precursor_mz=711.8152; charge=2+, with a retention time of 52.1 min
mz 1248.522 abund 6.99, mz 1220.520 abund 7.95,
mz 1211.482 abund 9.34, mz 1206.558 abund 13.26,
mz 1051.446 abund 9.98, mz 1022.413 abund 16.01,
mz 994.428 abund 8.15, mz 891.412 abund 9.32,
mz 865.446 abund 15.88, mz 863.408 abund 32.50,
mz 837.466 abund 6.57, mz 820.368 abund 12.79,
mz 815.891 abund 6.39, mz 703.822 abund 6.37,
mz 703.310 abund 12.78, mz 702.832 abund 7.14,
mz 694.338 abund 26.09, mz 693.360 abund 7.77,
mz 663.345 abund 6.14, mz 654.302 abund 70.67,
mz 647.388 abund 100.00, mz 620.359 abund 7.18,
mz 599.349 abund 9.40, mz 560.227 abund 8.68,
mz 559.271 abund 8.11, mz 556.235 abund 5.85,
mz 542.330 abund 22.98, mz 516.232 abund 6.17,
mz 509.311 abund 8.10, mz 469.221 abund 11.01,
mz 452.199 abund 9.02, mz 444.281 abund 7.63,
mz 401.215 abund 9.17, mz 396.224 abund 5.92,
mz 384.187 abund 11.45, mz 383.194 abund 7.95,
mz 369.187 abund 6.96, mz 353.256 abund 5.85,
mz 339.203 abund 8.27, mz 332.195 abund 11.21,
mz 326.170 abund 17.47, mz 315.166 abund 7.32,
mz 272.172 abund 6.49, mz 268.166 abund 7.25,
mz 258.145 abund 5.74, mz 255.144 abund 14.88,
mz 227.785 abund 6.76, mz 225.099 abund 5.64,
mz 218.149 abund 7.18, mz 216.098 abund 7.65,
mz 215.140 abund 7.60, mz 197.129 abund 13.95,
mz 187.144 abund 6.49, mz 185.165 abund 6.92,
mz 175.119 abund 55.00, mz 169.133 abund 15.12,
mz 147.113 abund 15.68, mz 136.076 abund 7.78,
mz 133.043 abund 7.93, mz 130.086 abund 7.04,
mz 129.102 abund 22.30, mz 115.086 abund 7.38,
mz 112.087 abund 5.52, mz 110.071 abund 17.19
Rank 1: DAGC(cam)RPYMAPER (good)
Calculated monoisotopic mass: 1421.6180 Da
Bond coverage: 4 of 11
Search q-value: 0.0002
Residues whose order the peaks leave open: A2-R5, P6-A9, P10-E11
Fragment ions: imm. R-NH3 at 112.087; imm. C(cam) at 133.043; imm. Y at 136.076; y1 at 175.119; a3 at 216.098; y3-NH3 at 384.187; y3 at 401.215; b5 at 560.227; y11++ at 654.302; parent-NH3++ at 703.310; y7 at 863.408; a9 at 994.428; b9 at 1022.413; a11 at 1220.520; b11 at 1248.522

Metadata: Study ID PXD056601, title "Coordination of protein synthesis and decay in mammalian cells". Sampled organism(s): Mus musculus. The enzyme used for digestion was trypsin. The instrument in this experiment was Orbitrap Exploris 480; ions were fragmented by HCD.